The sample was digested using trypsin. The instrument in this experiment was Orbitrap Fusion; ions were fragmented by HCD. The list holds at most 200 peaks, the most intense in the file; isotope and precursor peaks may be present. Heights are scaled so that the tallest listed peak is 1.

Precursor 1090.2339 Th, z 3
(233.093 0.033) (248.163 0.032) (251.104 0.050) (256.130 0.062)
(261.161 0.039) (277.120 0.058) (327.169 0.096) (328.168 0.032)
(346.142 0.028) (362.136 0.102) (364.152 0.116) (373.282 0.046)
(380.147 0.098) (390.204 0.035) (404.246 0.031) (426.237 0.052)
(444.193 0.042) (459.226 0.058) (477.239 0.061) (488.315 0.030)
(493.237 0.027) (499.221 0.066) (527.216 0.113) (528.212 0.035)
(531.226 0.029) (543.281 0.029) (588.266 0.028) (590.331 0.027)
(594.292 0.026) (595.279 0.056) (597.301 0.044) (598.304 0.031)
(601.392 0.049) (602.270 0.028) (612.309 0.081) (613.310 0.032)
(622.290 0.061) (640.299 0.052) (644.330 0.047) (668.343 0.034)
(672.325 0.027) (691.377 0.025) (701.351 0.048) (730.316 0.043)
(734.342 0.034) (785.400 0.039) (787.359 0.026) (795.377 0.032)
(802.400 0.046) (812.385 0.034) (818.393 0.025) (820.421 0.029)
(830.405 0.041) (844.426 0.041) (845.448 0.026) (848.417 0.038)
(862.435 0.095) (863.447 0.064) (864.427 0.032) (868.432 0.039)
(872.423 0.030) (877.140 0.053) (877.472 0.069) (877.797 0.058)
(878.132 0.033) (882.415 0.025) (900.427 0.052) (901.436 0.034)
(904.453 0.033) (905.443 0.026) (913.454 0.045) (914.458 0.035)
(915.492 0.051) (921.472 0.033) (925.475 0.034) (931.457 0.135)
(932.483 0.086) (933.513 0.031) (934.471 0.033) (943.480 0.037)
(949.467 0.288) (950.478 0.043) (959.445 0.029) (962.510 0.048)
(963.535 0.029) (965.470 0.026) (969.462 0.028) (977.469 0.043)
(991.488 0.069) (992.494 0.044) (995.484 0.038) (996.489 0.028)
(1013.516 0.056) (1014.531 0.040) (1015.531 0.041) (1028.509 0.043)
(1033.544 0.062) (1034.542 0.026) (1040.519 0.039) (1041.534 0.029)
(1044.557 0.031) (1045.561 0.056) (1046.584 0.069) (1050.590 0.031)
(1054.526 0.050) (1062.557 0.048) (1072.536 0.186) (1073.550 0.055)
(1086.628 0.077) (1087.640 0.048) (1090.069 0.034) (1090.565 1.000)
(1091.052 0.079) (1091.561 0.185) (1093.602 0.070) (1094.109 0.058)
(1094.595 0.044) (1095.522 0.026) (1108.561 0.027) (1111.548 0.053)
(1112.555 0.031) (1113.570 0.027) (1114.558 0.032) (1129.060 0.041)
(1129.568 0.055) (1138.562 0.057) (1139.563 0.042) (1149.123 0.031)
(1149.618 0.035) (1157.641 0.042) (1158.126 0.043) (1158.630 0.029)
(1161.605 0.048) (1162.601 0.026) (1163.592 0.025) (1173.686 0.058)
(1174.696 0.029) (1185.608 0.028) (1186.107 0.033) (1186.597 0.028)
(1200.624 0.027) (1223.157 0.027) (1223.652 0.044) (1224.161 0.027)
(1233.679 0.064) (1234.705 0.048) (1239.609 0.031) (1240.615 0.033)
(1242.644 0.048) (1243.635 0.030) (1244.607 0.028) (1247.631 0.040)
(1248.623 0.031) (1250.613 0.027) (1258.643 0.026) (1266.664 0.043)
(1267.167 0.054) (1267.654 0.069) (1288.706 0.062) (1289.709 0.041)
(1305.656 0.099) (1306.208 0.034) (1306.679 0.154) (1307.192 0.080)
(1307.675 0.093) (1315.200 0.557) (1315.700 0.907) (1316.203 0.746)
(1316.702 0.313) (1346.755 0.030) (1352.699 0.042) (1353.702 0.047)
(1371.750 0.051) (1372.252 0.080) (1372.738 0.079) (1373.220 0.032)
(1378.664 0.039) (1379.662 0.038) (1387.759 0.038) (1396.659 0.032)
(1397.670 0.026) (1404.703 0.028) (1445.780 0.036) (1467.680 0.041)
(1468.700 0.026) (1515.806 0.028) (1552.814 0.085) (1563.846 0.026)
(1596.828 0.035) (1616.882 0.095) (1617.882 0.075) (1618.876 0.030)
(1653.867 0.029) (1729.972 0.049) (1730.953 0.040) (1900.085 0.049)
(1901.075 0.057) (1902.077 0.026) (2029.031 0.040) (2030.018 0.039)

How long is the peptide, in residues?
Residues: 29.

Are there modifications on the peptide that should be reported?
No, none to report.

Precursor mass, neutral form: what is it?
3267.680 Da, which is the difference m/z − 1.00728 multiplied by 3.

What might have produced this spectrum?
YSEFLPSMQSAQGLITQVDKLSEDIDLLK, 99%

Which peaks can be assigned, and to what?
1315.700 y24^2+i
1316.203 y24^2+2i
1315.200 y24^2
1316.702 y24^2+3i
1306.679 y24-17^2
364.152 internal SEF
527.216 b4
362.136 b3-18
380.147 b3
1616.882 y14
932.483 y8
1552.814 b28-18^2
612.309 a5
1307.192 y24-17^2+i
1372.252 y25^2+i
1617.882 y14+i
1093.602 y20^2
499.221 a4
1288.706 y11
622.290 b5-18
477.239 internal SEFL
1094.109 y20^2+i
1173.686 y10
1901.075 y17+i
1267.167 y23^2+i
640.299 b5
1371.750 y25^2
251.104 b2
1900.085 y17
1729.972 y15
601.392 y5
373.282 y3
1223.652 y22^2+i
1266.664 y23^2
444.193 internal PSMQ
1157.641 y21^2
1289.709 y11+i
1387.759 y12
1149.618 y21-17^2+i
390.204 internal EFL
1306.208 y24-18^2
233.093 b2-18
613.310 a5+i
1149.123 y21-17^2
488.315 y4
1618.876 y14+2i
531.226 internal PSMQS
1174.696 y10+i
1515.806 y13
346.142 internal SEF-18
1224.161 y22^2+2i
1223.157 y22^2
1902.077 y17+2i

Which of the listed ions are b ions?
b2, b3, b4 and b5.

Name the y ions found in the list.
y3, y4, y5, y8, y10, y11, y12, y13, y14, y15, y17, y20, y21, y22, y23, y24 and y25.

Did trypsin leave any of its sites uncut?
The number of missed sites is 1: after K20.